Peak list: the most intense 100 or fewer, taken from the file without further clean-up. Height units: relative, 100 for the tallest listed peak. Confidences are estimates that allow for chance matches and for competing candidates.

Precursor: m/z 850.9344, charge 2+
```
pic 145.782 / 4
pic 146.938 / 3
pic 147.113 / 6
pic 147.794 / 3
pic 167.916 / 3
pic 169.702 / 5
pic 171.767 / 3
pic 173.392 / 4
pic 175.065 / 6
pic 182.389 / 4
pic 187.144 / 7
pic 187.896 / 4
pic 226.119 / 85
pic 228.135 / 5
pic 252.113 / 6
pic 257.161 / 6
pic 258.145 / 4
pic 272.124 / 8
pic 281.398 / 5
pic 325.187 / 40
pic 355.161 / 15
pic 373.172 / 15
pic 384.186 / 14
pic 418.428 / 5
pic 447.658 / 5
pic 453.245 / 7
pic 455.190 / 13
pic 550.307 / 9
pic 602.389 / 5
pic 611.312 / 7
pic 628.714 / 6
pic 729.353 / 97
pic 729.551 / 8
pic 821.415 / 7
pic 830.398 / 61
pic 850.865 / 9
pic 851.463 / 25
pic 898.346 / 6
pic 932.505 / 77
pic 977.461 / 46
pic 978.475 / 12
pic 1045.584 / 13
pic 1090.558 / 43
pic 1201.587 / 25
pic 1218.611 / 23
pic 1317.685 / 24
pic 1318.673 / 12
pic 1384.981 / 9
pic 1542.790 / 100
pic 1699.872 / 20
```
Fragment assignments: 147.11 y1, 226.12 int(PQ), 228.14 a3, 257.16 y2-H2O, 258.15 y2-NH3, 325.19 int(PQV), 373.17 y3-NH3, 384.19 b4, 453.25 int(PQVQ), 455.19 int(PNGAD), 611.31 b6, 729.35 y7, 830.40 y8, 977.46 y9, 1090.56 y10, 1201.59 y11-NH3, 1218.61 y11, 1317.69 y12, 1542.79 y14
First choice: ASPQVQLFTPNGADQK [high]
PTMs: none
Molecular formula: C74H117N21O25
Mass error: +0.8 ppm
Matched intensity: 67%
Backbone bonds with an ion: 8 of 15
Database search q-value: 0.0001
Organism: Mus musculus
Precursor neutral mass: 1699.854 Da
Order not fixed by the main ion series: A1-S2, P3-Q4, P10-Q15

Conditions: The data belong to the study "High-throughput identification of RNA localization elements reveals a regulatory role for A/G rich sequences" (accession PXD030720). The sample is from Mus musculus. The sample: material: RNA pull-down eluate from differentiated neuronal cell lysate; extract: desthiobiotinylated RNA affinity purification. The sample was digested using trypsin. Tandem mass spectra were obtained on Q Exactive HF. Processing: isotope clusters collapsed and converted to charge 1; other peaks left as measured.